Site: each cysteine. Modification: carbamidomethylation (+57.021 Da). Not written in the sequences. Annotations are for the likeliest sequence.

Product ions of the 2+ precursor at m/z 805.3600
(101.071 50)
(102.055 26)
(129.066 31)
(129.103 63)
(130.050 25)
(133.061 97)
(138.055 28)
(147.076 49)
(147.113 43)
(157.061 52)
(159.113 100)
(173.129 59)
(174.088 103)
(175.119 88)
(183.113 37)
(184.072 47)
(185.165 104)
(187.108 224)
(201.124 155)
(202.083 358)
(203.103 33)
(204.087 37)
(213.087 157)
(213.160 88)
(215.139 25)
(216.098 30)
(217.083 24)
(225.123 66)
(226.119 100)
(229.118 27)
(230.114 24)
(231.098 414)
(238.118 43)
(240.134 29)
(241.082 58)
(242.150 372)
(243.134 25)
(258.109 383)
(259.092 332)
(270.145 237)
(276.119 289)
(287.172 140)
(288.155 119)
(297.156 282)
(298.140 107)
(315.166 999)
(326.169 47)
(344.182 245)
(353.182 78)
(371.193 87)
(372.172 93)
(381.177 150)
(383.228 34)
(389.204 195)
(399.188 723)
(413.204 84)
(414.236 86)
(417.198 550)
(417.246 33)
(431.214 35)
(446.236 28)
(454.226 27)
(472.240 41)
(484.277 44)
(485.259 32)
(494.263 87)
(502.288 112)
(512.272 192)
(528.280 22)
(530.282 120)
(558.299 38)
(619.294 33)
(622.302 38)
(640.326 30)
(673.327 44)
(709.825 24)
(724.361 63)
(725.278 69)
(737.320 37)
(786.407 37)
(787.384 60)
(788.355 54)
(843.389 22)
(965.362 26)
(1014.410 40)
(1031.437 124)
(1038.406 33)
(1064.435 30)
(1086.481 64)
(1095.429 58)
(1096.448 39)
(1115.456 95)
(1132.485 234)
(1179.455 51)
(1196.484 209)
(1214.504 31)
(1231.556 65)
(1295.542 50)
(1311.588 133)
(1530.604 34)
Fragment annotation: 315.166 is b3+, 202.083 is b2+, 297.156 is b3-H2O+, 1132.485 is y11-CH4SO+, 1196.484 is y11+, 287.172 is a3+, 1031.437 is y10-CH4SO+, 298.140 is b3-NH3+, 174.088 is a2+, 133.061 is y1+, 414.236 is b4+, 1231.556 is y12-CH4SO+, 1095.429 is y10+, 788.355 is y7-CH4SO+, 1179.455 is y11-NH3+, 1295.542 is y12+, 184.072 is b2-H2O+, 673.327 is y6-CH4SO+, 622.302 is y5+, 558.299 is y5-CH4SO+, 737.320 is y6+, 1038.406 is y9+, 216.098 is TGG internal, 102.055 is E immonium
Peptide: NSLVTGGEDDRM(+15.99)SVN
Assignment confidence: very high
Modified residues: oxidation on M12; Molecular formula: C62H104N20O28S; Error: +0.3 ppm; Intensity explained: 30%; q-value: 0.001; From protein: Cohesin subunit SA-1 (STAG1, Q8WVM7); Residues: 1050-1064; Order not shown by the fragments: N1-S2, G7-D9, R11-V14

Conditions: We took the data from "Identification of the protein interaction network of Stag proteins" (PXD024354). Material from Homo sapiens was analysed. Experimental condition: strain: HCT116 RAD21-mAID-mClover OsTIR1; material: chromatin-bound protein immunoprecipitate. Cleaved with trypsin. Run on Q Exactive. Note that fragments of known charge are reported as if singly charged.